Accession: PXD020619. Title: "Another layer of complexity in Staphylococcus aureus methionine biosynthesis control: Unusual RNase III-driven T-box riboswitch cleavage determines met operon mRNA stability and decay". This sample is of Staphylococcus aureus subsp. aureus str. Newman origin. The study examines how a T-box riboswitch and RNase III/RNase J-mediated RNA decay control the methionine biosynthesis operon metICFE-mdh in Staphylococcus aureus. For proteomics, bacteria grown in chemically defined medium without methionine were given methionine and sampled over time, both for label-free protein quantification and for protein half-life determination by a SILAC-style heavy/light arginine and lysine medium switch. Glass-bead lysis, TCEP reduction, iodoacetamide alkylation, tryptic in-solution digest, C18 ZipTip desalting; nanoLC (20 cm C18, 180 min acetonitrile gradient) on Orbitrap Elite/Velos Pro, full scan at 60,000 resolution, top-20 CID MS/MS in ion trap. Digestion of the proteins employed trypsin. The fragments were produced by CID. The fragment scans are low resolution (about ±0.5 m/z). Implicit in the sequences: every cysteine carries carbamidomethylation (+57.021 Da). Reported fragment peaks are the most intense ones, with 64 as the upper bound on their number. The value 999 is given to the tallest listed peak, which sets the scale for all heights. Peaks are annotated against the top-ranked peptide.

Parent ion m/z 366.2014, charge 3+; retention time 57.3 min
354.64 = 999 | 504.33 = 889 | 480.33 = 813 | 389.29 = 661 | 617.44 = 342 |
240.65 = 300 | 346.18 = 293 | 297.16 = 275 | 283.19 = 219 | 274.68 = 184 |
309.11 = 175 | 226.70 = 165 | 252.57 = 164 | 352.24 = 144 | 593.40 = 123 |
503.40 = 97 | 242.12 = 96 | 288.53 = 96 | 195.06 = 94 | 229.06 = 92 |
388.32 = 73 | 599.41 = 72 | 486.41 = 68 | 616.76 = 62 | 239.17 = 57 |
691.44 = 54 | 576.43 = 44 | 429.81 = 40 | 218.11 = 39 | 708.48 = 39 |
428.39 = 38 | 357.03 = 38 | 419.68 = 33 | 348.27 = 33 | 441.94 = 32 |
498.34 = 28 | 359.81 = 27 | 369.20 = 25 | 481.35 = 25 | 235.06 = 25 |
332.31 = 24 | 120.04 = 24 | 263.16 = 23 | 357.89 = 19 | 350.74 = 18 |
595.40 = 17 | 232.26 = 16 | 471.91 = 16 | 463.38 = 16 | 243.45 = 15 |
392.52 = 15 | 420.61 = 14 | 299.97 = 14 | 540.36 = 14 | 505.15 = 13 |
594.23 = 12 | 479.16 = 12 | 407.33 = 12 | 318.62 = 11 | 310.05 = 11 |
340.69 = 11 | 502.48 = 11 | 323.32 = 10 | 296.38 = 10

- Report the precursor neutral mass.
  It comes to 1095.582 Da, via (m/z − 1.00728) × 3.

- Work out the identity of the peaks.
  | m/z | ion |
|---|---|
| 239.17 | b2 |
| 240.65 | b4++ |
| 242.12 | y2 |
| 252.57 | y4++ |
| 297.16 | b5++ |
| 309.11 | y5++ |
| 346.18 | b6-NH3++ or b6-H2O++ |
| 352.24 | b3 |
| 354.64 | b6++ |
| 389.29 | y3 |
| 428.39 | b7++ |
| 429.81 | y7++ |
| 480.33 | b4 |
| 481.35 | b4 iso1 |
| 498.34 | y8++ |
| 504.33 | y4 |
| 505.15 | y4 iso1 |
| 593.40 | b5 |
| 594.23 | b5 iso1 |
| 599.41 | y5-H2O |
| 617.44 | y5 |
| 691.44 | b6-NH3 |
| 708.48 | b6 |

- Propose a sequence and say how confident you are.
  {"THIQLDFSK[Label:13C(6)15N(2)]": "almost certain"}